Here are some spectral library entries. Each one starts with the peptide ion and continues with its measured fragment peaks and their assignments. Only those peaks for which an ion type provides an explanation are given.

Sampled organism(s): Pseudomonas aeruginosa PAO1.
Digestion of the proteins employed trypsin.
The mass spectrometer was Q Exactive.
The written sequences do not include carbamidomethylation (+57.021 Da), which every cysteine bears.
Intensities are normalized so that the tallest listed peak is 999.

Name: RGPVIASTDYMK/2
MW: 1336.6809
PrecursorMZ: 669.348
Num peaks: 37
104.05 234 imm. M
112.09 16 imm. R-NH3
129.10 278 y1-H2O
130.09 249 y1-NH3
136.08 455 imm. Y
147.11 464 y1
217.08 13 internal TD
254.15 11 internal GPV
260.14 53 y2-H2O
278.15 263 y2
297.69 36 b6++
304.11 16 internal STD
332.20 13 b7-H2O++
375.15 21 internal ASTD
382.72 18 b8-H2O++
410.25 35 b4
440.24 36 b9-H2O++
441.22 260 y3
449.24 35 b9++
514.26 14 y9++
523.33 104 b5
556.24 47 y4
594.37 87 b6
657.29 20 y5
660.34 90 p-H2O++
660.83 109 p-NH3++
681.40 44 b7
744.32 38 y6
764.44 13 b8-H2O
782.44 47 b8
815.36 36 y7
880.45 58 b9-NH3
897.48 999 b9
1060.54 481 b10
1163.59 180 a11
1181.58 35 y11
1191.58 289 b11
ID confidence: 99%

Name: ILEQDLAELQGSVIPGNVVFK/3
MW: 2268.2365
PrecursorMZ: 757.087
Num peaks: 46
186.09 16 internal QG
197.13 15 y3++
199.18 130 a2
201.09 16 internal AE
215.14 63 internal LE-CO
225.12 40 internal LE-H2O
226.12 38 internal GSV-H2O
227.17 67 b2
242.15 100 internal LQ
243.13 33 internal LE
244.13 26 internal GSV
269.12 56 internal PGN
294.18 43 y2
300.16 35 internal DLA
314.17 35 internal LAE
353.18 66 internal LEQ-H2O
355.12 14 internal EQD-H2O
356.22 28 b3
368.19 160 internal PGNV
371.19 64 internal LEQ
373.13 16 internal EQD
380.72 165 y7++
393.25 45 y3
467.26 136 internal PGNVV
484.28 28 b4
486.22 30 internal LEQD
581.29 13 b5-H2O
599.30 87 b5
613.84 29 y12-H2O++
614.33 53 internal PGNVVF
663.38 65 y6
712.39 90 b6
743.41 14 y7-NH3
760.43 999 y7
783.42 102 b7
873.52 324 y8
894.46 27 b8-H2O
895.45 50 b8-NH3
912.46 298 b8
972.59 82 y9
1013.03 40 y19-H2O++
1025.55 96 b9
1059.62 38 y10
1116.64 174 y11
1153.61 39 b10
1279.65 64 b12-H2O
ID confidence: 99%